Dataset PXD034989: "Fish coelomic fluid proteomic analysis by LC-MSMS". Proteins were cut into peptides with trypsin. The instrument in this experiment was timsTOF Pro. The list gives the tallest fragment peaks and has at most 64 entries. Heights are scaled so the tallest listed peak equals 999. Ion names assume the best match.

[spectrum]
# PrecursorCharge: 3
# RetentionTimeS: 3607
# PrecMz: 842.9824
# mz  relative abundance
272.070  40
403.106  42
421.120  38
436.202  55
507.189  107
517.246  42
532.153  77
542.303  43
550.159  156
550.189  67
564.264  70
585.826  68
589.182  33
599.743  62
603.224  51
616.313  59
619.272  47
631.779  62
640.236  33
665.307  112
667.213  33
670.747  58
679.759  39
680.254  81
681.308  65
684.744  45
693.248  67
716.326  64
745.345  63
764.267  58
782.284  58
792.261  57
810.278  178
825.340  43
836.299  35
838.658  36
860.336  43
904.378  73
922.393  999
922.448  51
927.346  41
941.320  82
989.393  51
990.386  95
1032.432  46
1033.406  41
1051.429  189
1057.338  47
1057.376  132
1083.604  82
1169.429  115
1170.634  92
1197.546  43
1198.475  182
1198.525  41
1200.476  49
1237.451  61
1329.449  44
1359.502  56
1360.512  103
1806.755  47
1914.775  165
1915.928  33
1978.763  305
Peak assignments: 272.070 -> b2-H2O+ | 403.106 -> b3-H2O+ | 421.120 -> b3+ | 436.202 -> y4+ | 507.189 -> internal PYMD | 532.153 -> b4-H2O+ | 550.159 -> b4+ | 564.264 -> y5+ | 599.743 -> y10++ | 665.307 -> y6+ | 670.747 -> y11-H2O++ | 679.759 -> y11++ | 782.284 -> a6+ | 792.261 -> b6-H2O+ | 810.278 -> b6+ | 825.340 -> y7+ | 904.378 -> y8-H2O+ | 922.393 -> y8+ | 941.320 -> b7+ | 989.393 -> y16++ | 1033.406 -> y9-H2O+ | 1051.429 -> y9+ | 1169.429 -> b9+ | 1198.475 -> y10+ | 1329.449 -> b10+
Candidate sequences: {"EC[+57.0215]MEPYMDLC[+57.0215]M[+15.9949]EPC[+57.0215]TQDSSK": 0.99}
Modifications: carbamidomethylation on C2, carbamidomethylation on C10, oxidation on M11 and carbamidomethylation on C14 | Molecular formula: C99H155N25O40S6 | Calculated mass: 2525.9187 Da | Precursor mass error: +2.6 ppm | Backbone bonds with an ion: 12 of 19 | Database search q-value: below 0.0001